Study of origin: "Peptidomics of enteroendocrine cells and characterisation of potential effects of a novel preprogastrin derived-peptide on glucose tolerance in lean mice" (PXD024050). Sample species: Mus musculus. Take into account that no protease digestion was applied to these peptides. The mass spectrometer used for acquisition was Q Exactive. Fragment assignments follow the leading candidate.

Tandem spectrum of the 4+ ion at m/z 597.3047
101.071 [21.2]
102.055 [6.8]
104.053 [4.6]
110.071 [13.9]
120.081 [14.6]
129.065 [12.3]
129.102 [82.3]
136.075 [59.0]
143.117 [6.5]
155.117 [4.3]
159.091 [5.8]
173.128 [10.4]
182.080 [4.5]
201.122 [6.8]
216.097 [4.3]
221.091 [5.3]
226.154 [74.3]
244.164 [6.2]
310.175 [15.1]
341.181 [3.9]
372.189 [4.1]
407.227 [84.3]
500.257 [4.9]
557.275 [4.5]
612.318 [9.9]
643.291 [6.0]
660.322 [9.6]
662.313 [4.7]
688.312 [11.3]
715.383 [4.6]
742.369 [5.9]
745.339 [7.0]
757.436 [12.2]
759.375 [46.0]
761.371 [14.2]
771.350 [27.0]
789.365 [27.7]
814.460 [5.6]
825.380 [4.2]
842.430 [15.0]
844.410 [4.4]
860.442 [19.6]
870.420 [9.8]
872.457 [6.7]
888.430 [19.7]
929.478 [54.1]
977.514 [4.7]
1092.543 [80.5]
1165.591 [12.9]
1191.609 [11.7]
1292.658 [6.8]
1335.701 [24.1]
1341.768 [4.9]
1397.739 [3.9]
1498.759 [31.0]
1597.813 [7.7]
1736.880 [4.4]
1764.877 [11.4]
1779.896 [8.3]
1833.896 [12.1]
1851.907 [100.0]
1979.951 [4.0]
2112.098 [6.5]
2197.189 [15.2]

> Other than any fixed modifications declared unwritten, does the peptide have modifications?
Modifications to report: none.

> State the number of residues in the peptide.
Number of residues: 21.

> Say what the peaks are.
y1 +Y at 182.080, y2 +K at 310.175, y3 +P at 407.227, y9 at 1165.591, y11 +GL at 1335.701, y12 +Y at 1498.759, b2 +GA at 129.065, b3 +S at 216.097, b5 +QR at 500.257, b6 +G at 557.275, b7 +M at 688.312, b8 +T at 789.365, b9 +V at 888.430, b18 at 1979.951, b8-18 at 771.350, b9-18 at 870.420, b16-18^2 at 842.430, a2 at 101.071, a7 at 660.322, a8 at 761.371, a9 at 860.442, internal DPK at 341.181, internal PRQVYD at 759.375, M immonium at 104.053, Y immonium at 136.075

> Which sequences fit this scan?
GASQRGMTVYGLPRQVYDPKY
P(correct): 99%

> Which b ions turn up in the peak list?
b2, b3, b5, b6, b7, b8, b9 and b18.